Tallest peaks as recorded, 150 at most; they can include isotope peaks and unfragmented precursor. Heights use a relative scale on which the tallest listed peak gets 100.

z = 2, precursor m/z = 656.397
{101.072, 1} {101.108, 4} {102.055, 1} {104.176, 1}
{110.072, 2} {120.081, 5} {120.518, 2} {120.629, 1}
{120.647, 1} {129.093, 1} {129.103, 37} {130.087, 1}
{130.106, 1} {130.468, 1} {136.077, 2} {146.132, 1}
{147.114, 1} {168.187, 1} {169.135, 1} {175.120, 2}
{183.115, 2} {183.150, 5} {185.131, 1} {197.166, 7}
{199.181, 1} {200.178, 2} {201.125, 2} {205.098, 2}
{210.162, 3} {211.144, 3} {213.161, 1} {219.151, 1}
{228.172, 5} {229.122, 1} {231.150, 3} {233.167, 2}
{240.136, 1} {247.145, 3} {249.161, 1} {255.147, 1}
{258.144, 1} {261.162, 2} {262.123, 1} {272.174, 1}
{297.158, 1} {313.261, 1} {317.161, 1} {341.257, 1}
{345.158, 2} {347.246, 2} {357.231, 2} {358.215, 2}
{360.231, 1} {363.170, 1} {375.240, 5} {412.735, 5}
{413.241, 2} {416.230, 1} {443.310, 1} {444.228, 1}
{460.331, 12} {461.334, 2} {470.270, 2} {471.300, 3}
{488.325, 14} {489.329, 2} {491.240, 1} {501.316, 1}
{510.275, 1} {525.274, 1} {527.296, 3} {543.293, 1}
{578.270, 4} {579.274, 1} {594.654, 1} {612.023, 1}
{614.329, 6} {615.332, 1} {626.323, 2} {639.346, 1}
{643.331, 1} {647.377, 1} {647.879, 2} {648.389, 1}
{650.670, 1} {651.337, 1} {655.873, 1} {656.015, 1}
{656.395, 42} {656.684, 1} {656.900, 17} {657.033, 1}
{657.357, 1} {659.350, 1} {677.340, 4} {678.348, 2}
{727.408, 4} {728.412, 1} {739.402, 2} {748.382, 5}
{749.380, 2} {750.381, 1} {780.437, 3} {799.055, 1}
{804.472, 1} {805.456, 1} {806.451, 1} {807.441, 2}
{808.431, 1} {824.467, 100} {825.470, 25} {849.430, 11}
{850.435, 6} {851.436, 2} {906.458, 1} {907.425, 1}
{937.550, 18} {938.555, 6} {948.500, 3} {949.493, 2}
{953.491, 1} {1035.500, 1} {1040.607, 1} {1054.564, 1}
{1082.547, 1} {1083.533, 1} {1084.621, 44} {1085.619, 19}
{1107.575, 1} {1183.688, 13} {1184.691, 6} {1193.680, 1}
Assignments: y1 +R 175.120; y2 +P 272.174; y4 +PT 470.270; y5 +G 527.296; y6 +S 614.329; y7 +L 727.408; y8 +P 824.467; y8(2+) 412.735; y9 +L 937.550; y10 +F 1084.621; y11 +V 1183.688; b2 +KV 228.172; b3 +F 375.240; b4 +L 488.325; y2-17 255.147; y8-18 806.451; y8-17 807.441; b2-18 210.162; b2-17 211.144; b3-18 357.231; b3-17 358.215; b4-17 471.300; a1 101.108; a2 200.178; a3 347.246; a4 460.331; precursor-17(2+) 647.879; precursor(2+) 656.395; LS-18 internal 183.115; LS internal 201.125; VF-28 internal 219.151; FL-28 internal 233.167; LSG-18 internal 240.136; VF internal 247.145; LSG internal 258.144; FL internal 261.162; VFL internal 360.231; Imm-F 120.081; y8(2+)+i 413.241; a4+i 461.334; b4+i 489.329; y6+i 615.332; precursor(2+)+i 656.900; y7+i 728.412; y8+i 825.470; y9+i 938.555; y10+i 1085.619; y11+i 1184.691
Top hit: KVFLPLSGPTPR
Match confidence: firm, 99%
Monoisotopic mass: 1310.7711 Da
Matched intensity: 71%
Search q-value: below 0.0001
Protein: Ferredoxin (DEACI_1551, A0A8S0W3F2)
Position in protein: 28-39
Species: Acididesulfobacillus acetoxydans
Order taken from the database: P9-T10
Probable co-eluting peptide: FGGTVTAVSMGGAR [z=2] - b2 205.098; b4 363.170; y5 491.240; y6 578.270; y7 677.340; y8 748.382; y9 849.430; y10 948.500

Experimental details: Source species: Acididesulfobacillus acetoxydans. Conditions of this sample: strain: DSM 29876; material: cells; medium: anoxic basal medium with glycerol and yeast extract; time: mid-exponential phase; treatment: nitrate as electron acceptor (20 mM nitrate). Digested with trypsin. Fragmentation by HCD; spectra measured on Orbitrap Exploris 480.